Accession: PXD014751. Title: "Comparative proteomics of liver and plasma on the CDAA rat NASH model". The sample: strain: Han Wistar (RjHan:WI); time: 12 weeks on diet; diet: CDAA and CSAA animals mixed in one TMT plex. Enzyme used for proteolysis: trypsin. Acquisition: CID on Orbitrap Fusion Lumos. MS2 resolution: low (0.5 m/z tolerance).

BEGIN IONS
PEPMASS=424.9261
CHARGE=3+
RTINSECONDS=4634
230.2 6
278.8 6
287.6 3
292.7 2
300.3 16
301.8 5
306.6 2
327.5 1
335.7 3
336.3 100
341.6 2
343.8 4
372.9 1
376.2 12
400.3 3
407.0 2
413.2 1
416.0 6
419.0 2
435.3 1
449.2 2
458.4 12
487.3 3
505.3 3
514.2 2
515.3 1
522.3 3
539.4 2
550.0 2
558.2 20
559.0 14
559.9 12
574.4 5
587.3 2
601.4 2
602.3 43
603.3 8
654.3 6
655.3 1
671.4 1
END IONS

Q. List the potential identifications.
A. [TMT6plex]-GLRDPEK[TMT6plex], probability 0.99

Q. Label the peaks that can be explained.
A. 376.2 (y1), 505.3 (y2), 602.3 (y3), 400.3 (b2), 671.4 (b4), 336.3 (b4++), 449.2 (b6++), 487.3 (y2-H2O), 654.3 (b4-NH3), 603.3 (y3 iso1), 655.3 (b4-NH3 iso1)

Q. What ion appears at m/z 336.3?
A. m/z 336.3 is assigned as b4++, that is, the first 4 residues (GLRD), charge 2+.